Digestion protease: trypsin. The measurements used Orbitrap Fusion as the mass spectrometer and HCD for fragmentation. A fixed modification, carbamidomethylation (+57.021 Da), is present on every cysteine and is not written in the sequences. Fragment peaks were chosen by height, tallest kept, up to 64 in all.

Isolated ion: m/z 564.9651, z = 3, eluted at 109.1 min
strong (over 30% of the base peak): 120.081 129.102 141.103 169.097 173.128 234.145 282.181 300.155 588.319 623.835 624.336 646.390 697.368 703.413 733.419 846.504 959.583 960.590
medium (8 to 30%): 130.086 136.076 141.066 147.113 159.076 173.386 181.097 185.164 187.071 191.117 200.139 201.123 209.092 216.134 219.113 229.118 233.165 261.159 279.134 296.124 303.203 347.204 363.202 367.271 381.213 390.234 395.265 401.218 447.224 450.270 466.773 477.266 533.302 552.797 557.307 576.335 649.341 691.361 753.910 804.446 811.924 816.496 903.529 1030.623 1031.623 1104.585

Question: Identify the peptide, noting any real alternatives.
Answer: ADIFAAGEKVDVSGVSK
ID confidence: 99%
Next best: -

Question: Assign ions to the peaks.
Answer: {"624.34": "y13++ isotope", "623.84": "y13++", "697.37": "y14++", "129.10": "y1-H2O", "588.32": "y12++", "120.08": "imm(F)", "234.15": "y2", "300.16": "b3", "552.80": "y11++", "691.36": "y7", "147.11": "y1", "753.91": "y15++", "187.07": "b2", "477.27": "y5", "576.34": "y6", "159.08": "a2", "390.23": "y4", "130.09": "y1-NH3", "447.22": "b4", "1104.59": "y11", "216.13": "y2-H2O"}
Looks chimeric with: EPSLGPVFGVK (2+), giving y3 303.20, y4 450.27, y6 646.39, y7 703.41, y8 816.50, y9 903.53